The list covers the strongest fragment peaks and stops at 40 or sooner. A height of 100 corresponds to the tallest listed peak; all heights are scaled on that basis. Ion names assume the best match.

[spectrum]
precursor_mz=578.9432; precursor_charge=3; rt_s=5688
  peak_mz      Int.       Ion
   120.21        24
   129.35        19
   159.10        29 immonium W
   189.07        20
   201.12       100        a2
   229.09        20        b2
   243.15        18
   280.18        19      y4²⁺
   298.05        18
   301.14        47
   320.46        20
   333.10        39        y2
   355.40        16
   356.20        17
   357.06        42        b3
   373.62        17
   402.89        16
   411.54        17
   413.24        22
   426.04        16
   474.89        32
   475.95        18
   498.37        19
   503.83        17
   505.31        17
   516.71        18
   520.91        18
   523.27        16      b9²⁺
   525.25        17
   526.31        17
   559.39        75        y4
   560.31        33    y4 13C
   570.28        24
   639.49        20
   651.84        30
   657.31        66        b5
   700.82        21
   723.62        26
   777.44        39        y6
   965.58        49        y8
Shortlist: {"DIQNWISTSMPEWK": 0.99}
Modified residues: none
Chemical formula: C78H115N19O24S
Calculated mass: 1733.8083 Da
Mass error: -0.3 ppm
Explained intensity: 48%
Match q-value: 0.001
Protein: 4-hydroxy-3-methylbut-2-en-1-yl diphosphate synthase (flavodoxin) (ispG, A0A2N9AUL0)
Organism: Methylorubrum extorquens
Order taken from the database: D1-I2, N4-W5, S7-T8, P11-E12, W13-K14

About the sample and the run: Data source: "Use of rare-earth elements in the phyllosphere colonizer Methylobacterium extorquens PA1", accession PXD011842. The sample derives from Methylorubrum extorquens PA1. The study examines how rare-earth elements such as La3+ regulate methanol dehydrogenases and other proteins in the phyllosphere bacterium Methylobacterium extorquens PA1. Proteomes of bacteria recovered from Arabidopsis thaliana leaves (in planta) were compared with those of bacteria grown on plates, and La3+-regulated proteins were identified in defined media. Sample details: strain: PA1; material: bacterial cells. Protease: trypsin. Precursors were fragmented using HCD; instrument: Orbitrap Fusion. Fragment tolerance: 0.5 m/z.